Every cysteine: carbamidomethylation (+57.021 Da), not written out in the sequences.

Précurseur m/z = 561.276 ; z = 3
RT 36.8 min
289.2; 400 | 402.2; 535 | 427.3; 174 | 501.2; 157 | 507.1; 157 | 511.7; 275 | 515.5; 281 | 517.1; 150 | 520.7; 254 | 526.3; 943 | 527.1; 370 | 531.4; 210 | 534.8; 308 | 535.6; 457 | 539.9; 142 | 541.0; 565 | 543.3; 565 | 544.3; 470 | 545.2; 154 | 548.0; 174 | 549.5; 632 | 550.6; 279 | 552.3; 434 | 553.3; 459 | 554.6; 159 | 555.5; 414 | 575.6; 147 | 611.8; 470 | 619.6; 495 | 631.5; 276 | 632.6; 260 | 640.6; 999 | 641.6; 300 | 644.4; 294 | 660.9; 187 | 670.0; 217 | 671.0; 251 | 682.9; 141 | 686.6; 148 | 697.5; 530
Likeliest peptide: ETITGEEFMEILNR (confidence 99%)
Modifications: none
Chemical formula: C72H116N18O26S
Explained intensity: 31%
Order not shown by the fragments: E1-I3, G5-E6, E7-M9, N13-R14
Fragment assignments: 526.3 y8^2+, 402.2 y3, 697.5 b12^2+, 619.6 y10^2+, 555.5 precursor-18^3+, 289.2 y2, 644.4 y5, 515.5 y4, 670.0 y11^2+, 427.3 b4-18

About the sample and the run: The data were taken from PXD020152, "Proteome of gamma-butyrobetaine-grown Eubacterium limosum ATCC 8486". In terms of species, the sample is from Eubacterium limosum. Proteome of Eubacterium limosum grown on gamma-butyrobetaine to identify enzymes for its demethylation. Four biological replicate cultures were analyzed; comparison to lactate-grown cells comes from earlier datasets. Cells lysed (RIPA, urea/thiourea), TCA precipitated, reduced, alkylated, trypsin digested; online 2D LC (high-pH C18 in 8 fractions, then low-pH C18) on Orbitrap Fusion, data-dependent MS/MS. Sample conditions: strain: ATCC 8486; genome: CP019962.1; material: cells; treatment: gamma-butyrobetaine as growth substrate; dose: 50 mM; medium: defined anaerobic low salt medium. The proteins were cleaved with trypsin. The peptides were measured on Orbitrap Fusion. Fragment masses are of low resolution, good to about 0.5 m/z.